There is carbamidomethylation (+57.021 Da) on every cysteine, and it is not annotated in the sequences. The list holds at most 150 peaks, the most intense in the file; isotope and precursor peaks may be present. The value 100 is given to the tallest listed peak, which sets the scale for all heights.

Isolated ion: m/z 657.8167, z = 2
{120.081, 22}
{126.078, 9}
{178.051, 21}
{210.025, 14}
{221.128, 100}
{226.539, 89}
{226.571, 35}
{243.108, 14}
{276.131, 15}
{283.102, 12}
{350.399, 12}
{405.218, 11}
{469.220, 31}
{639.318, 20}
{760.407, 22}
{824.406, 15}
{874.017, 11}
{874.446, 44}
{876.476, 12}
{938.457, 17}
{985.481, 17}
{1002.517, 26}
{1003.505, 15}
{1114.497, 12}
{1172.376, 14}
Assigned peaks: 120.081 is imm F, 221.128 is a2, 469.220 is y3, 639.318 is y5, 760.407 is y7-CH4SO, 824.406 is y7, 938.457 is y8, 1002.517 is y9-CH4SO
Match: TFQNGQAVFM(+15.99)R
Est. probability: 0.90
Also possible: none found
Mods: oxidation on M10; Calculated mass: 1313.6187 Da; Intensity explained: 41%; Bond coverage: 4 of 10; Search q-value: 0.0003; Source protein: ABC transporter substrate-binding protein (CBS1_00235, A0ABX5QVM0); Precursor neutral mass: 1313.619 Da; Residues the ladder does not order: T1-Q3, G5-Q6, A7-V8, F9-R11

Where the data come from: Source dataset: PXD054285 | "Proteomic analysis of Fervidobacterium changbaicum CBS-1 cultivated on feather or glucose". Organism of origin: Fervidobacterium changbaicum. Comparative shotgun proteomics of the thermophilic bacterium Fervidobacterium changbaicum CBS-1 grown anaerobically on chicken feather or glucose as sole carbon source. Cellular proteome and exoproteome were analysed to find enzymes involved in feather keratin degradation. The sample: strain: CBS-1; genome: CP026721. Proteolysis was carried out with trypsin. The measurements were made on Orbitrap Exploris 480.